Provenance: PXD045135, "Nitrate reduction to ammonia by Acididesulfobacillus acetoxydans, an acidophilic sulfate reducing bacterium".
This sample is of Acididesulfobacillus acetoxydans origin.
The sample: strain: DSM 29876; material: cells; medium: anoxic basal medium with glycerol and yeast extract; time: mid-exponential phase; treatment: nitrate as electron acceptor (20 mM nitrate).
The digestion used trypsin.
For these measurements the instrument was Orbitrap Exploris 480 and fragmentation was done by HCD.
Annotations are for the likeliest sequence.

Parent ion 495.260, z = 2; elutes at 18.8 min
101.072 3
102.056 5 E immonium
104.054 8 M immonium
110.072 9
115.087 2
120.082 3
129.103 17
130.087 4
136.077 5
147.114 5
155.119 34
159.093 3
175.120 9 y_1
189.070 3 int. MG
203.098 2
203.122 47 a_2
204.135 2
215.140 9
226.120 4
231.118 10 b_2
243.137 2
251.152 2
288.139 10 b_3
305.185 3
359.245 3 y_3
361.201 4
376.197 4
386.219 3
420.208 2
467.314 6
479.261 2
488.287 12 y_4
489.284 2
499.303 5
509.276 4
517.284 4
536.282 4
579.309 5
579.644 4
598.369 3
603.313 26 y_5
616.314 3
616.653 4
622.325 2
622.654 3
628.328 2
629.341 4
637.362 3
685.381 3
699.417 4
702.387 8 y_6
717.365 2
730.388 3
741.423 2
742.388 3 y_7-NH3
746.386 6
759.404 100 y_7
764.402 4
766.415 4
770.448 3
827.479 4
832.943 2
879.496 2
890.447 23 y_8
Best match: VMGVDEALR [confident]
Modifications: none
Calculated mass: 988.5012 Da
Bonds covered: 7 of 8
Taxon: Acididesulfobacillus acetoxydans
Order not fixed by the main ion series: A7-L8
Further peaks fit a co-eluting peptide: LEADGRAKEELEKFGTGK (4+, m/z 495.27): y_1 147.11, y_2 204.14, b_2 243.14, y_3 305.19, y_5 509.28, y_7 766.42, y_8 879.50